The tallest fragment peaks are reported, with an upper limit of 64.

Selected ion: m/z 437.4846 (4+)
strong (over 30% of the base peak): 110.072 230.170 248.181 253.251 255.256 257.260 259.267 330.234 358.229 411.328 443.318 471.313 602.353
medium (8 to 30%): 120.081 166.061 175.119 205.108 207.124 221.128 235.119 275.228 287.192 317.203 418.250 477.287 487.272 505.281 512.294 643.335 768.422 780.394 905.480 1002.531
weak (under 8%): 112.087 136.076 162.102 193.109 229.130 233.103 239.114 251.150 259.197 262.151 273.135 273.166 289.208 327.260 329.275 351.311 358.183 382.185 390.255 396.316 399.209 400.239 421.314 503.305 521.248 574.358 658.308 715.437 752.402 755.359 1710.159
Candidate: (+229.16)-STSLTFTHMLHSR
Confidence: 0.99
Close rivals: nothing close
Mods: a TMT 6/10/11-plex tag on the N-terminus | Molecular formula: C73[13C]4H124N21[15N]O22S | Calculated monoisotopic mass: 1745.9086 Da | Precursor mass error: +0.4 ppm | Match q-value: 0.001 | Protein match: Stress-response A/B barrel domain-containing protein (KIW84_040625, A0A9D4X7K7) | Protein's organism: Pisum sativum | Neutral mass: 1745.909 Da | Order not fixed by the main ion series: L4-T7
Peak labels: 175.119: y1; 262.151: y2; 399.209: y3; 512.294: y4; 643.335: y5; 780.394: y6; 317.203: b1; 418.250: b2; 505.281: b3; 382.185: y3-17; 400.239: b2-18; 487.272: b3-18; 289.208: a1; 390.255: a2; 477.287: a3; 110.072: imm H; 112.087: imm R-17; 120.081: imm F; 230.170: cleaved tag

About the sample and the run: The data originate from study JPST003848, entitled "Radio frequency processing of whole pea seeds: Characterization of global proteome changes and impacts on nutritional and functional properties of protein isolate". Organism: Lathyrus oleraceus subsp. oleraceus. Sample conditions: material: seed protein isolate. The sample was digested using trypsin. These spectra were measured on Q Exactive.